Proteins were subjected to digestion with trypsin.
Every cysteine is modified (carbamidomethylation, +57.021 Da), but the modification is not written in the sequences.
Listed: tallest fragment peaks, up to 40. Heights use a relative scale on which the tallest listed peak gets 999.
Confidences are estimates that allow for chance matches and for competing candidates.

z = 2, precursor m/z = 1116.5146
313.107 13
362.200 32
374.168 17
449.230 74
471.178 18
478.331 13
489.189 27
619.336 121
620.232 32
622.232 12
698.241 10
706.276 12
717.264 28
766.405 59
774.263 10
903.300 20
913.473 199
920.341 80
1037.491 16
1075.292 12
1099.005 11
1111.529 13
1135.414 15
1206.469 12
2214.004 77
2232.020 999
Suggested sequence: SANTDMNGENTAIFFGLSGTGK
Chance of being right: 0.99
Modified residues: none
Formula: C94H146N26O35S
Calculated monoisotopic mass: 2231.0165 Da
Error: -0.8 ppm
Matched intensity: 91%
Bond coverage: 12 of 21
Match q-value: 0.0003
Observed mass: 2231.015 Da
Order taken from the database: S1-A2, N3-T4, N7-E9, N10-T11, G16-L17, G19-K22
Annotation: y4 at 362.200; b4 at 374.168; y5 at 449.230; b5-H2O at 471.178; b5 at 489.189; y7 at 619.336; b6 at 620.232; b7-NH3 at 717.264; y8 at 766.405; b8-NH3 at 774.263; b9-NH3 at 903.300; y9 at 913.473; b9 at 920.341; y20(2+) at 1037.491; b11 at 1135.414; b12 at 1206.469; precursor at 2232.020